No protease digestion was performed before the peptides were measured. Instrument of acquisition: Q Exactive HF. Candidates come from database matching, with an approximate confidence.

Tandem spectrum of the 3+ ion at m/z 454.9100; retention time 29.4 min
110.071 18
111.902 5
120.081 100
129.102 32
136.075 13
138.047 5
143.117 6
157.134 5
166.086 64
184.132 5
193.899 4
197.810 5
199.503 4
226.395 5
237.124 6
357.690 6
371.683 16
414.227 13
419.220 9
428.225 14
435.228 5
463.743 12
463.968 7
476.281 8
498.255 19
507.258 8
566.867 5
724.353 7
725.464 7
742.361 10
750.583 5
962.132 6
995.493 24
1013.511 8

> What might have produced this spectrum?
HRYPTSIASLAF (confidence 0.99)

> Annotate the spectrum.
* 166.086 = y1+
* 237.124 = y2+
* 742.361 = b6+
* 371.683 = b6++
* 428.225 = b7++
* 463.743 = b8++
* 1013.511 = b9+
* 507.258 = b9++
* 724.353 = b6-H2O+
* 419.220 = b7-H2O++
* 995.493 = b9-H2O+
* 498.255 = b9-H2O++
* 110.071 = imm. H
* 120.081 = imm. F
* 136.075 = imm. Y

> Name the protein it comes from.
Mitotic checkpoint protein BUB3 (BUB3, O43684), residues 273 to 284.

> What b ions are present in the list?
b6, b7, b8 and b9.